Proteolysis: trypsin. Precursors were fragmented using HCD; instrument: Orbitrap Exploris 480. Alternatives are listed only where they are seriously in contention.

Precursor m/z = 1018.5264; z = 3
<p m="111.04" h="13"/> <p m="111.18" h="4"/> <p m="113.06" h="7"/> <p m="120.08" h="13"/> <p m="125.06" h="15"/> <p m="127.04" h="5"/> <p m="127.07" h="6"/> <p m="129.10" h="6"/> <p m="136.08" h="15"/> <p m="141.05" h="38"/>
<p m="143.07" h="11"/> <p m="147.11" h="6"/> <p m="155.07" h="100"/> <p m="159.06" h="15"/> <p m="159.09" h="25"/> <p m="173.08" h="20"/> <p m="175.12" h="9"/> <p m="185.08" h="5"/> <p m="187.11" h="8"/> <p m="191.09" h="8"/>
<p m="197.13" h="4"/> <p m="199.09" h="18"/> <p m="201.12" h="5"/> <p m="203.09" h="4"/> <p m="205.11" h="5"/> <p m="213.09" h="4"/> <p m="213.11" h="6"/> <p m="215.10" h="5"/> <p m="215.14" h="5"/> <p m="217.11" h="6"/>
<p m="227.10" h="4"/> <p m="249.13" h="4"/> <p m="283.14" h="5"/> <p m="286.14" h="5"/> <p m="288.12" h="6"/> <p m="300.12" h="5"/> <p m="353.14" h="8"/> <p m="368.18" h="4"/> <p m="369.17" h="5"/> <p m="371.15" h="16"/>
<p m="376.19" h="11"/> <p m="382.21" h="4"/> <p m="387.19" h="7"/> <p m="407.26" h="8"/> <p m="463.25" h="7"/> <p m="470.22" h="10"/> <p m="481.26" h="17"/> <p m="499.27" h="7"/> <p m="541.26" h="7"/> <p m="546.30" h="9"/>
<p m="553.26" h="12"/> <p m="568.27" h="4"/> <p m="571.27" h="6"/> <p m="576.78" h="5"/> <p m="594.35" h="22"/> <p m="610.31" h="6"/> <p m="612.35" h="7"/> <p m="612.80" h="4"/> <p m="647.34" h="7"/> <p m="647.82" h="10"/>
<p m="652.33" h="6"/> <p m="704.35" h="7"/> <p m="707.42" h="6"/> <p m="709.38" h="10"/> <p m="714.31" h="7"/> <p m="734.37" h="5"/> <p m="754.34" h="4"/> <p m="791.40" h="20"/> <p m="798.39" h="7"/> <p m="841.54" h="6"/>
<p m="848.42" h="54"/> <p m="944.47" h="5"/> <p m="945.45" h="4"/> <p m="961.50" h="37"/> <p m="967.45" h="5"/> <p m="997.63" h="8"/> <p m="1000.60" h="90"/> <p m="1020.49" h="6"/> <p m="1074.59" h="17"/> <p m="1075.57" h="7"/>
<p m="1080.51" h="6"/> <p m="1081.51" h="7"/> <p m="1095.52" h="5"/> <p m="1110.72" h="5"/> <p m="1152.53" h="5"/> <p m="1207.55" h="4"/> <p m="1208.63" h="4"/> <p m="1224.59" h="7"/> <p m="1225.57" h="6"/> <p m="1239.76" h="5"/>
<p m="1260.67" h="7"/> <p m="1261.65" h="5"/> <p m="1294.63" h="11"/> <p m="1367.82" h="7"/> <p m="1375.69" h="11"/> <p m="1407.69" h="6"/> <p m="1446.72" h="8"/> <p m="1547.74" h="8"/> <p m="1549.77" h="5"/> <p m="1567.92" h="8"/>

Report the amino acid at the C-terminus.
That is arginine (R).

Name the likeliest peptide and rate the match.
VDLPANVADADAAALVTADWILGGSTGLSNR
Confidence: 99%

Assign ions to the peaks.
immonium W 159.09
y1+ 175.12
a2+ 187.11
b2+ 215.10
internal PAN 283.14
internal VAD 286.14
internal TAD 288.12
y3+ 376.19
internal PANV 382.21
internal VTAD 387.19
y10++ 481.26
y5+ 546.30
internal PANVAD 568.27
b6+ 610.31
y6+ 647.34
b7+ 709.38
y7+ 734.37
y8+ 791.40
y9+ 848.42
y10-NH3+ 944.47
y10+ 961.50
y11+ 1074.59
b11+ 1081.51
b12+ 1152.53
y12+ 1260.67
b14+ 1294.63
y13+ 1375.69
b15+ 1407.69
y14+ 1446.72
y15+ 1547.74

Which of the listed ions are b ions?
b2, b6, b7, b11, b12, b14 and b15.

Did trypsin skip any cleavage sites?
None.